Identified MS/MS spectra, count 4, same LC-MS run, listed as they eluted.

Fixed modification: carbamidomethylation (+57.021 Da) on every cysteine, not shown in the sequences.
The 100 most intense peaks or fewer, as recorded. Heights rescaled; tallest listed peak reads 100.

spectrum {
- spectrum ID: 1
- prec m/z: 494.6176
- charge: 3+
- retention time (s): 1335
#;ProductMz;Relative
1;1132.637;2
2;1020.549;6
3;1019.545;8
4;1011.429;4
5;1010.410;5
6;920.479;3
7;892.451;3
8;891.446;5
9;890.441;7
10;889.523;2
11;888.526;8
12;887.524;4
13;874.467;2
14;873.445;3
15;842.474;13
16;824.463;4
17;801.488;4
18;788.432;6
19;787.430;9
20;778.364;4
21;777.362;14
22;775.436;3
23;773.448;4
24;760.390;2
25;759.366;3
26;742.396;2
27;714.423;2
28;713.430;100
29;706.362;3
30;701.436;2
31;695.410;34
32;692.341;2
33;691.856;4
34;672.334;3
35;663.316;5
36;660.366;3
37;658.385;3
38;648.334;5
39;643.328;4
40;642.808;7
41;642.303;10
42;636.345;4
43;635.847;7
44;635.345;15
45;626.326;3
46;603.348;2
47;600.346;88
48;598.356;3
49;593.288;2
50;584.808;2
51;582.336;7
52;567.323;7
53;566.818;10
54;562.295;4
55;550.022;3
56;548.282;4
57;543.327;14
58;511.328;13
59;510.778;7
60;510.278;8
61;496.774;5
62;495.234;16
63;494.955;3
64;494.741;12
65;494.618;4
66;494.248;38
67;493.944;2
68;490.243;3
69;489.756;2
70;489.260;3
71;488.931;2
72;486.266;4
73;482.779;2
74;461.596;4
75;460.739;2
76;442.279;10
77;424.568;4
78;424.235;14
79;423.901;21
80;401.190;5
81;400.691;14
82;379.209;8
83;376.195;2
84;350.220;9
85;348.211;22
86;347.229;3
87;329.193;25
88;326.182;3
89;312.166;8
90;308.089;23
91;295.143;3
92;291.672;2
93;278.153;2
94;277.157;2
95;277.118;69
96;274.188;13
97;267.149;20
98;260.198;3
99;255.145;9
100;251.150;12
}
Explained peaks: 423.901: y11+++ | 635.345: y11++ | 424.235: y11+++ isotope | 566.818: y10++ | 350.220: b3 | 1019.545: y9 | 510.278: y9++ | 567.323: y10++ isotope | 635.847: y11++ isotope | 510.778: y9++ isotope | 1020.549: y9 isotope | 461.596: y12+++ | 494.618: prec+++ | 424.568: y11+++ 2nd isotope | 636.345: y11++ 2nd isotope | 920.479: y8 | 494.955: prec+++ isotope | 278.153: y2 | 1132.637: y10 | 460.739: y8++
Matches:
- VIHIVGARPNFMK: 0.90
Formula: C68H112N20O15S
Neutral mass: 1480.831 Da
Likely also present: FEIGTLPGR [z=2] - 277.118: b2 | 329.193: y3 | 442.279: y4 | 543.327: y5 | 600.346: y6 | 713.430: y7 | 842.474: y8

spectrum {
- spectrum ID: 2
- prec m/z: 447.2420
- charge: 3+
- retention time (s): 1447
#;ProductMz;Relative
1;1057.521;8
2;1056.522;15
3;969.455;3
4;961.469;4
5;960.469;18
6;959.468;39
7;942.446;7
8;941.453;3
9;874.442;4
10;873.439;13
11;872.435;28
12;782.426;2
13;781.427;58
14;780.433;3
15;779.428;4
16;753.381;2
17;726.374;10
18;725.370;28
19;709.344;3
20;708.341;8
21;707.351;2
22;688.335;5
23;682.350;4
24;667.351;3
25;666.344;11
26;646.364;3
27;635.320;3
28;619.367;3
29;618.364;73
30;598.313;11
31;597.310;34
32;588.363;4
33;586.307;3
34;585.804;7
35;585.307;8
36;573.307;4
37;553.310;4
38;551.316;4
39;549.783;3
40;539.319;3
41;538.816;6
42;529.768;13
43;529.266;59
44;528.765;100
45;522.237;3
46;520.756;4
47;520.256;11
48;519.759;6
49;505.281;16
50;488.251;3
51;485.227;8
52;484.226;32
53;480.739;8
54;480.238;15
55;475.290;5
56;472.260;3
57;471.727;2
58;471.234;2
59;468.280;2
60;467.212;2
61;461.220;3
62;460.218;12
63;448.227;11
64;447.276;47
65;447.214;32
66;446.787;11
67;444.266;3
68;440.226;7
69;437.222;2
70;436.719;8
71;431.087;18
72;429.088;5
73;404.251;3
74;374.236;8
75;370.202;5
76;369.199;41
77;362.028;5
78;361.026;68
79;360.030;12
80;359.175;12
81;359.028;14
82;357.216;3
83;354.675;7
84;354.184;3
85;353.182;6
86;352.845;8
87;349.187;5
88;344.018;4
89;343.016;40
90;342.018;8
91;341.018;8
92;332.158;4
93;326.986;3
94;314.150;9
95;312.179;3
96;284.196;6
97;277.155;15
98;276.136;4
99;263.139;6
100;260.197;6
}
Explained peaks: 528.765: y9++ | 529.266: y9++ isotope | 369.199: y3 | 959.468: y8 | 597.310: y5 | 484.226: y4 | 725.370: y6 | 872.435: y7 | 960.469: y8 isotope | 480.238: y8++ | 1056.522: y9 | 529.768: y9++ 2nd isotope | 873.439: y7 isotope | 460.218: internal PSFQ | 520.256: y9-NH3++ | 598.313: y5 isotope | 726.374: y6 isotope | 314.150: internal PSF-H2O | 480.739: y8++ isotope | 708.341: y6-NH3 | 485.227: y4 isotope | 436.719: y7++ | 585.307: y10++ | 1057.521: y9 isotope | 352.845: y9+++ | 585.804: y10++ isotope | 942.446: y8-NH3 | 354.675: y6-NH3++ | 519.759: y9-H2O++ | 353.182: y9+++ isotope | 284.196: b3 | 370.202: y3 isotope | 688.335: internal PSFQLD | 332.158: internal PSF | 276.136: internal FQ | 874.442: y7 2nd isotope | 520.756: y9-NH3++ isotope | 961.469: y8 2nd isotope | 573.307: internal PSFQL | 312.179: y2 | 586.307: y10++ 2nd isotope | 709.344: y6-NH3 isotope | 461.220: internal PSFQ isotope | 941.453: y8-H2O | 468.280: b5 | 471.727: y8-NH3++ | 707.351: y6-H2O | 437.222: y7++ isotope | 471.234: y8-H2O++
Matches:
- VALPSFQLDGHR: 0.99
Formula: C60H94N18O17
Neutral mass: 1338.704 Da
Likely also present: RAPDIEALAASVK [z=3] - 404.251: y4 | 440.226: b4 | 475.290: y5 | 553.310: b5 | 682.350: b6

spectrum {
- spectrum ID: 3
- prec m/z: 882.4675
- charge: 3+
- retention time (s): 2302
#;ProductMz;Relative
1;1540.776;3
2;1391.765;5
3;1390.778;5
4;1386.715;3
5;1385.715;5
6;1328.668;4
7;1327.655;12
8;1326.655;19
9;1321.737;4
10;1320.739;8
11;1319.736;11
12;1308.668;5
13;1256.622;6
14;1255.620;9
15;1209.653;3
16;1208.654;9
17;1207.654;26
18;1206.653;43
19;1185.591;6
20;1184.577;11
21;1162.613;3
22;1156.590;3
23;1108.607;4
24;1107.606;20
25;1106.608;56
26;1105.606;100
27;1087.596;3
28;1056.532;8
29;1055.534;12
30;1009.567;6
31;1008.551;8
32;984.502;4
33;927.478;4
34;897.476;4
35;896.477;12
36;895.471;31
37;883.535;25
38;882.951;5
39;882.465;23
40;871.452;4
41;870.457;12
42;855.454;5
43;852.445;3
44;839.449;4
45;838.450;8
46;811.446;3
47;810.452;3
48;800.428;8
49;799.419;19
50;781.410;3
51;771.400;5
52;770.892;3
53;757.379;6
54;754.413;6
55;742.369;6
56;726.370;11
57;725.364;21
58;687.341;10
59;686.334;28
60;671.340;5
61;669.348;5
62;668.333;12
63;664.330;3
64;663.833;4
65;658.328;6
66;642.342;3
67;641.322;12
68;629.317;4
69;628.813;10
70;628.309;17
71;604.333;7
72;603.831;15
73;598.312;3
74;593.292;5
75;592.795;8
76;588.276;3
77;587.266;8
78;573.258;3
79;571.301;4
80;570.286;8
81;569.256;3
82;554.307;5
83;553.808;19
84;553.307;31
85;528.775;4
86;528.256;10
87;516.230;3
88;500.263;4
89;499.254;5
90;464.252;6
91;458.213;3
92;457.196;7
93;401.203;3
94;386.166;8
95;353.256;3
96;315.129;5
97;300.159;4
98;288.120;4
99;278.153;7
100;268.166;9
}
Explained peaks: 1105.606: y11 | 1106.608: y11 isotope | 1206.653: y12 | 895.471: y9 | 553.307: y11++ | 686.334: b7 | 1207.654: y12 isotope | 882.465: prec+++ | 725.364: y7 | 1107.606: y11 2nd isotope | 1326.655: b15 | 799.419: b8 | 553.808: y11++ isotope | 603.831: y12++ | 870.457: b9 | 896.477: y9 isotope | 1055.534: b12 | 1327.655: b15 isotope | 1319.736: y13 | 1184.577: b13 | 726.370: y7 isotope | 687.341: b7 isotope | 1208.654: y12 2nd isotope | 268.166: internal PLG | 1255.620: b14 | 1008.551: y10 | 838.450: y8 | 800.428: b8 isotope | 1320.739: y13 isotope | 587.266: b6 | 1056.532: b12 isotope | 604.333: y12++ isotope | 278.153: y2 | 1185.591: b13 isotope | 1256.622: b14 isotope | 464.252: y4 | 554.307: y11++ 2nd isotope | 315.129: internal GGAE | 1390.778: y14 | 927.478: b10 | 1108.607: y11 3rd isotope | 1321.737: y13 2nd isotope | 288.120: internal GET | 839.449: y8 isotope | 984.502: b11 | 897.476: y9 2nd isotope | 1328.668: b15 2nd isotope | 516.230: b5 | 1087.596: y11-H2O | 401.203: b4 | 781.410: b8-H2O | 569.256: b6-H2O | 1156.590: a13 | 1540.776: b17 | 852.445: b9-H2O | 1209.653: y12 3rd isotope
Matches:
- LGETDAVIAGGAEAAITPLGLGGFSVMK: 0.99
Formula: C117H193N29O38S
Neutral mass: 2644.381 Da

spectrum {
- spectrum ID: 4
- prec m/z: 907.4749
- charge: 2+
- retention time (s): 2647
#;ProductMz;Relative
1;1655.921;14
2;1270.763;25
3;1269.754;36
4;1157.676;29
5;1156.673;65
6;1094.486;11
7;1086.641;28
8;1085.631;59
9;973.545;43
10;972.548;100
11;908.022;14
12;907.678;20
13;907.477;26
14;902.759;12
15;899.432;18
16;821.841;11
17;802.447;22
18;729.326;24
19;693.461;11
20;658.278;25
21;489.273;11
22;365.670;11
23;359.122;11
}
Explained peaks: 972.548: y10 | 1156.673: y12 | 1085.631: y11 | 973.545: y10 isotope | 1269.754: y13 | 1157.676: y12 isotope | 1086.641: y11 isotope | 907.477: prec++ | 658.278: b6 | 1270.763: y13 isotope | 729.326: b7 | 802.447: y8 | 899.432: b9 | 359.122: b4 | 489.273: y5
Matches:
- DGADWLALGIEALAATAR: 0.90
Formula: C80H128N22O26
Protein match: Uncharacterized protein (HNV28_07885, A0A7Y4IFK5)
Protein positions: 441-458
Protein's organism: Myxococcus xanthus
Neutral mass: 1812.935 Da

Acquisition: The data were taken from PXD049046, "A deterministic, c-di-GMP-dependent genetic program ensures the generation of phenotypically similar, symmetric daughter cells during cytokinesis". Material from Myxococcus xanthus was analysed. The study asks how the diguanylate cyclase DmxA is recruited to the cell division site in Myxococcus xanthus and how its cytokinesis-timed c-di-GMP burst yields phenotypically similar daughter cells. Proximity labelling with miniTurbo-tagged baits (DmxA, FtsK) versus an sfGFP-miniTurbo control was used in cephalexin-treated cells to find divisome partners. Recorded for this sample: material: cells; treatment: biotin 100 µM and cephalexin 35 µg/ml; time: 4 h; medium: 1% CTT liquid medium; extract: streptavidin enrichment of biotinylated proteins, on-bead tryptic digest. Proteolysis was carried out with trypsin. For these measurements the instrument was Orbitrap Exploris 480 and fragmentation was done by HCD.